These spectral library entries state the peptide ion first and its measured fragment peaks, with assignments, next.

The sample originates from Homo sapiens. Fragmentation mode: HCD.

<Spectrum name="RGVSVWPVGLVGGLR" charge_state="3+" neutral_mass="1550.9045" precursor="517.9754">
<msms>
<p mz="110.072" intensity="1"/>
<p mz="115.087" intensity="2"/>
<p mz="116.071" intensity="1"/>
<p mz="120.081" intensity="1"/>
<p mz="129.102" intensity="2"/>
<p mz="130.065" intensity="13"/>
<p mz="132.081" intensity="5"/>
<p mz="136.076" intensity="3"/>
<p mz="143.118" intensity="5" label="int GL-CO"/>
<p mz="147.113" intensity="1"/>
<p mz="155.081" intensity="1"/>
<p mz="157.109" intensity="2" label="y1-H2O"/>
<p mz="158.093" intensity="4" label="y1-NH3"/>
<p mz="159.092" intensity="49" label="immonium W"/>
<p mz="169.076" intensity="4"/>
<p mz="169.134" intensity="31" label="int PV-CO"/>
<p mz="170.060" intensity="4"/>
<p mz="171.113" intensity="3" label="int GL"/>
<p mz="173.092" intensity="1"/>
<p mz="175.119" intensity="12" label="y1"/>
<p mz="185.165" intensity="2"/>
<p mz="187.087" intensity="21"/>
<p mz="197.104" intensity="2" label="b2-NH3"/>
<p mz="197.128" intensity="9" label="int PV"/>
<p mz="214.119" intensity="1" label="int VGG"/>
<p mz="215.114" intensity="2"/>
<p mz="225.160" intensity="1"/>
<p mz="228.134" intensity="2" label="int GGL"/>
<p mz="239.117" intensity="3"/>
<p mz="254.150" intensity="14" label="int PVG"/>
<p mz="256.144" intensity="6"/>
<p mz="270.123" intensity="1"/>
<p mz="270.181" intensity="1" label="int VGL"/>
<p mz="271.176" intensity="2" label="y2-NH3"/>
<p mz="281.050" intensity="1"/>
<p mz="288.203" intensity="2" label="y2"/>
<p mz="299.062" intensity="3"/>
<p mz="299.208" intensity="2"/>
<p mz="317.218" intensity="1"/>
<p mz="327.202" intensity="1" label="int GLVG"/>
<p mz="328.198" intensity="3" label="y3-NH3"/>
<p mz="329.197" intensity="1"/>
<p mz="339.240" intensity="5"/>
<p mz="343.193" intensity="7" label="b6++"/>
<p mz="345.225" intensity="5" label="y3"/>
<p mz="355.210" intensity="1"/>
<p mz="367.236" intensity="3" label="int PVGL"/>
<p mz="368.193" intensity="1"/>
<p mz="370.221" intensity="1"/>
<p mz="372.233" intensity="2" label="a4"/>
<p mz="377.722" intensity="4"/>
<p mz="382.219" intensity="3" label="b4-H2O"/>
<p mz="383.205" intensity="2" label="b4-NH3"/>
<p mz="384.229" intensity="1"/>
<p mz="385.219" intensity="8" label="y4-NH3"/>
<p mz="391.719" intensity="2" label="b7++"/>
<p mz="400.230" intensity="12" label="b4"/>
<p mz="402.246" intensity="46" label="y4"/>
<p mz="414.224" intensity="1"/>
<p mz="434.275" intensity="3" label="y9++"/>
<p mz="441.296" intensity="2"/>
<p mz="453.290" intensity="2"/>
<p mz="454.278" intensity="4"/>
<p mz="455.767" intensity="1"/>
<p mz="469.285" intensity="3"/>
<p mz="469.762" intensity="2" label="b9++"/>
<p mz="471.304" intensity="40" label="a5"/>
<p mz="481.287" intensity="3" label="b5-H2O"/>
<p mz="482.277" intensity="2" label="b5-NH3"/>
<p mz="483.300" intensity="1"/>
<p mz="484.288" intensity="4" label="y5-NH3"/>
<p mz="498.313" intensity="3"/>
<p mz="499.299" intensity="65" label="b5"/>
<p mz="501.314" intensity="39" label="y5"/>
<p mz="512.314" intensity="1"/>
<p mz="543.314" intensity="2"/>
<p mz="556.319" intensity="2"/>
<p mz="568.321" intensity="2"/>
<p mz="614.398" intensity="9" label="y6"/>
<p mz="636.371" intensity="2"/>
<p mz="640.356" intensity="3"/>
<p mz="641.372" intensity="3"/>
<p mz="653.372" intensity="11"/>
<p mz="654.385" intensity="7"/>
<p mz="657.383" intensity="37" label="a6"/>
<p mz="667.366" intensity="1" label="b6-H2O"/>
<p mz="668.357" intensity="1" label="b6-NH3"/>
<p mz="671.420" intensity="100" label="y7"/>
<p mz="685.378" intensity="89" label="b6"/>
<p mz="697.379" intensity="1"/>
<p mz="770.488" intensity="16" label="y8"/>
<p mz="780.475" intensity="1"/>
<p mz="849.528" intensity="1"/>
<p mz="853.496" intensity="2"/>
<p mz="867.542" intensity="17" label="y9"/>
<p mz="881.503" intensity="2" label="b8"/>
<p mz="938.523" intensity="10" label="b9"/>
<p mz="1023.610" intensity="3"/>
<p mz="1051.616" intensity="2"/>
</msms>
</Spectrum>
Reliability: very high

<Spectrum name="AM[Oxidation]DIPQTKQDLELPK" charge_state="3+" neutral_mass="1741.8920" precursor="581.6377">
<msms>
<p mz="120.081" intensity="8"/>
<p mz="127.087" intensity="10"/>
<p mz="129.102" intensity="53" label="y1-H2O"/>
<p mz="130.086" intensity="8" label="y1-NH3"/>
<p mz="131.082" intensity="4"/>
<p mz="136.076" intensity="13"/>
<p mz="138.055" intensity="66"/>
<p mz="143.118" intensity="7"/>
<p mz="147.113" intensity="21" label="y1"/>
<p mz="155.082" intensity="17" label="b2-CH4SO"/>
<p mz="157.134" intensity="4"/>
<p mz="175.119" intensity="15"/>
<p mz="197.129" intensity="5"/>
<p mz="198.124" intensity="7"/>
<p mz="201.124" intensity="27"/>
<p mz="202.054" intensity="15"/>
<p mz="203.103" intensity="4"/>
<p mz="212.140" intensity="4"/>
<p mz="219.080" intensity="24" label="b2"/>
<p mz="226.119" intensity="20"/>
<p mz="226.155" intensity="17" label="y2-H2O"/>
<p mz="227.103" intensity="4"/>
<p mz="229.119" intensity="7"/>
<p mz="231.098" intensity="9"/>
<p mz="240.135" intensity="5"/>
<p mz="243.134" intensity="5"/>
<p mz="244.166" intensity="100" label="y2"/>
<p mz="262.152" intensity="9"/>
<p mz="263.070" intensity="12"/>
<p mz="270.108" intensity="14" label="b3-CH4SO"/>
<p mz="284.161" intensity="6"/>
<p mz="297.156" intensity="8"/>
<p mz="310.140" intensity="4"/>
<p mz="312.156" intensity="6"/>
<p mz="327.167" intensity="13" label="int PQT"/>
<p mz="334.107" intensity="52" label="b3"/>
<p mz="341.218" intensity="16"/>
<p mz="348.159" intensity="4"/>
<p mz="355.199" intensity="8"/>
<p mz="357.250" intensity="15" label="y3"/>
<p mz="376.154" intensity="11" label="int M[Oxidation]DI"/>
<p mz="383.192" intensity="11" label="b4-CH4SO"/>
<p mz="406.206" intensity="4"/>
<p mz="409.238" intensity="12"/>
<p mz="419.195" intensity="13" label="a4"/>
<p mz="432.910" intensity="7"/>
<p mz="447.194" intensity="4" label="b4"/>
<p mz="455.260" intensity="9" label="int PQTK"/>
<p mz="469.191" intensity="5"/>
<p mz="470.741" intensity="5"/>
<p mz="483.293" intensity="5"/>
<p mz="486.220" intensity="6" label="int QDLE"/>
<p mz="515.258" intensity="4" label="b9++"/>
<p mz="521.232" intensity="4"/>
<p mz="536.307" intensity="5" label="y9++"/>
<p mz="536.627" intensity="11"/>
<p mz="540.773" intensity="4"/>
<p mz="549.784" intensity="6"/>
<p mz="554.629" intensity="4"/>
<p mz="560.305" intensity="7" label="precursor-CH4SO+++"/>
<p mz="572.314" intensity="5"/>
<p mz="583.319" intensity="4" label="int PQTKQ"/>
<p mz="591.330" intensity="6" label="y10-H2O++"/>
<p mz="591.824" intensity="6" label="y10-NH3++"/>
<p mz="599.375" intensity="5" label="y5"/>
<p mz="600.339" intensity="4" label="y10++"/>
<p mz="612.337" intensity="4"/>
<p mz="613.337" intensity="6"/>
<p mz="631.313" intensity="10"/>
<p mz="639.856" intensity="10" label="y11-H2O++"/>
<p mz="648.861" intensity="100" label="y11++"/>
<p mz="688.376" intensity="4"/>
<p mz="698.347" intensity="8" label="int PQTKQD"/>
<p mz="705.404" intensity="8" label="y12++"/>
<p mz="711.405" intensity="8"/>
<p mz="712.411" intensity="12"/>
<p mz="714.406" intensity="10" label="y6"/>
<p mz="715.373" intensity="5"/>
<p mz="720.420" intensity="4"/>
<p mz="727.399" intensity="5"/>
<p mz="762.917" intensity="7" label="y13++"/>
<p mz="772.336" intensity="7"/>
<p mz="776.397" intensity="6"/>
<p mz="810.445" intensity="4"/>
<p mz="811.432" intensity="9"/>
<p mz="817.468" intensity="9"/>
<p mz="825.435" intensity="6" label="y7-NH3"/>
<p mz="828.447" intensity="7"/>
<p mz="842.463" intensity="20" label="y7"/>
<p mz="891.417" intensity="9"/>
<p mz="940.473" intensity="26"/>
<p mz="970.555" intensity="12" label="y8"/>
<p mz="1018.512" intensity="4"/>
<p mz="1025.561" intensity="4"/>
<p mz="1035.544" intensity="5"/>
<p mz="1053.560" intensity="32"/>
<p mz="1071.604" intensity="25" label="y9"/>
<p mz="1168.585" intensity="4"/>
<p mz="1199.659" intensity="6" label="y10"/>
<p mz="1296.715" intensity="15" label="y11"/>
</msms>
</Spectrum>
Reliability: very high